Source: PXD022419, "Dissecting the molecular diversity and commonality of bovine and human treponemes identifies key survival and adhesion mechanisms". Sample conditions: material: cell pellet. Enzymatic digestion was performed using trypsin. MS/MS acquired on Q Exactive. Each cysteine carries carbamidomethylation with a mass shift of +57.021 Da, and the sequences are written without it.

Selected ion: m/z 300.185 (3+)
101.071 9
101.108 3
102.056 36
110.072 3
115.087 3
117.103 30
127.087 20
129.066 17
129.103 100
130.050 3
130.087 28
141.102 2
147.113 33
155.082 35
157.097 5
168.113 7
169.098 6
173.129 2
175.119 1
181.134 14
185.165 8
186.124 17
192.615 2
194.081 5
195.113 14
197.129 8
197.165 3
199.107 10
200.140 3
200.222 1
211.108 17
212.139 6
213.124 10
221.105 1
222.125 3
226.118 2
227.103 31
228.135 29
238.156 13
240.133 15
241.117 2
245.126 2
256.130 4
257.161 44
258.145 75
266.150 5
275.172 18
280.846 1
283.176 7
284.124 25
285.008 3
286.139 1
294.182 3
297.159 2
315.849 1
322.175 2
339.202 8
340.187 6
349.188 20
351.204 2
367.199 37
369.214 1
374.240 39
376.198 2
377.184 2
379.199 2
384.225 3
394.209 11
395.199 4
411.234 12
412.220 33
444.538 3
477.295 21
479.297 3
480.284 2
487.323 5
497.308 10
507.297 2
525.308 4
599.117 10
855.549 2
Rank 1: KGPEIVQK, 99%
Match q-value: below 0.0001 | Observed mass: 897.533 Da | Residues the ladder does not order: K1-G2
Peak assignments:
101.071 → imm(Q)
101.108 → a1
102.056 → imm(E)
129.103 → y1-18
130.087 → y1-17
147.113 → y1
168.113 → b2-18
169.098 → b2-17
186.124 → b2
257.161 → y2-18
258.145 → y2-17
266.150 → b3-17
275.172 → y2
283.176 → b3
284.124 → internal GPE
294.182 → parent-18^3+
322.175 → internal PEI-18
340.187 → internal PEI
374.240 → y3
384.225 → a4
394.209 → b4-18
412.220 → b4
487.323 → y4
497.308 → a5
507.297 → b5-18
525.308 → b5